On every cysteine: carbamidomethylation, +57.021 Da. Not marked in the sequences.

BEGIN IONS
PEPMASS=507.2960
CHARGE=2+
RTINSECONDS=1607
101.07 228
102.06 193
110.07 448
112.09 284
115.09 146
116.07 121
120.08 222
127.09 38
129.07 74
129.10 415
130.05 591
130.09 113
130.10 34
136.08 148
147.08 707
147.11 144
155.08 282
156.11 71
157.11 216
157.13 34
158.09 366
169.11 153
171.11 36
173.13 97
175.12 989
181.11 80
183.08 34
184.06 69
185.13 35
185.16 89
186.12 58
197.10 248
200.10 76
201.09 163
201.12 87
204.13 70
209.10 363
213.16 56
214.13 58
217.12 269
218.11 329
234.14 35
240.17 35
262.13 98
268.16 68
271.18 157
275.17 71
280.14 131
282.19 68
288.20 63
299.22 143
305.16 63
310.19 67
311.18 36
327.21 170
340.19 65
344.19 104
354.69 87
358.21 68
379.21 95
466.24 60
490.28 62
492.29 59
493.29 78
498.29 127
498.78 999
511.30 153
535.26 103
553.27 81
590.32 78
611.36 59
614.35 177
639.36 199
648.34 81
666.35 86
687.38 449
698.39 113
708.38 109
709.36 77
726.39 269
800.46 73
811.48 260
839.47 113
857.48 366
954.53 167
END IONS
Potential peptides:
  RGLPSQSLR [very high, 99%]
Mods: none
Elemental formula: C42H76N16O13
Monoisotopic mass: 1012.5778 Da
Precursor error: -0.3 ppm
Share of listed intensity explained: 48%
Measured neutral mass: 1012.577 Da
Ions assigned:
101.07 → imm(Q)
112.09 → imm(R-NH3)
157.11 → y1-H2O
158.09 → y1-NH3
175.12 → y1
197.10 → b2-NH3
214.13 → b2
268.16 → int. GLP
271.18 → y2-NH3
288.20 → y2
299.22 → a3
310.19 → b3-NH3
311.18 → b6-H2O++
327.21 → b3
344.19 → y6++
354.69 → b7-H2O++
358.21 → y3-NH3
493.29 → b5-H2O
498.29 → parent-H2O++
498.78 → parent-NH3++
511.30 → b5
590.32 → y5
611.36 → a6
639.36 → b6
687.38 → y6
698.39 → a7
708.38 → b7-H2O
709.36 → b7-NH3
726.39 → b7
800.46 → y7
811.48 → a8
839.47 → b8
857.48 → y8

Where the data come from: Species of origin: Synechococcus elongatus PCC 7942 = FACHB-805. Conditions of this sample: strain: PCC 7942; material: isolated thylakoid membranes; genotype: wild type; medium: BG11; treatment: growth light (40 µmol photons m-2 s-1); time: 14 days. Proteolysis was carried out with trypsin. The data come from Q Exactive.